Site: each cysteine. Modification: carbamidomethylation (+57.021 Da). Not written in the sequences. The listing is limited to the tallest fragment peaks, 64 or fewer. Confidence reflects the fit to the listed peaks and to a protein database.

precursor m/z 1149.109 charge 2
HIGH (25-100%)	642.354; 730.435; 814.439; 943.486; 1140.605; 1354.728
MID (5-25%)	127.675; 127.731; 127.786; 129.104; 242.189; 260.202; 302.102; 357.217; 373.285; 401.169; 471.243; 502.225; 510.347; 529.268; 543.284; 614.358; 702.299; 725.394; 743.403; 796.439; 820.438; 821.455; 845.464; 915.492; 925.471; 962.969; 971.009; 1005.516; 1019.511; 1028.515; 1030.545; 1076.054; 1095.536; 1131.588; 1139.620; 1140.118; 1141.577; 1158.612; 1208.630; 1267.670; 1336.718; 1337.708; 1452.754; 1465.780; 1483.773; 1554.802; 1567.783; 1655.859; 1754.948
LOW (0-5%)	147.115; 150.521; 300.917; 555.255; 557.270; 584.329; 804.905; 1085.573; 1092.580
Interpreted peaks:
y12	1354.728
b9	943.486
y6	730.435
b6	642.354
b8	814.439
y7	845.464
y15	1655.859
y9	1030.545
y13	1483.773
b7	743.403
b20++	1076.054
b19++	1019.511
y1-H2O	129.104
b18++	962.969
y14	1554.802
b15	1567.783
b5	543.284
y10-NH3	1141.577
y10	1158.612
b9-H2O	925.471
y4	510.347
int(DGEV)	401.169
b12	1267.670
y3	373.285
y18++	971.009
b14	1452.754
int(DGE)	302.102
y12-NH3	1337.708
b3	357.217
b2	242.189
y19++	1028.515
int(GYHI)	471.243
b7-H2O	725.394
a9	915.492
a6	614.358
y2	260.202
y1	147.115
Potential peptides:
  LKDGEVTAEPVQGQN[Deamidated]GYHIIK - confident
Modifications: deamidation on N15; Chemical formula: C101H161N27O34; Calculated mass: 2296.1699 Da; Order taken from the database: L1-K2, G4-E5, P10-V11, G13-Q14, G16-Y17

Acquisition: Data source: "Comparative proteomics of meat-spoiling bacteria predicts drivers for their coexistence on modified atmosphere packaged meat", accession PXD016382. Digestion enzyme: trypsin. Note that the data were acquired on Q Exactive HF-X with HCD fragmentation.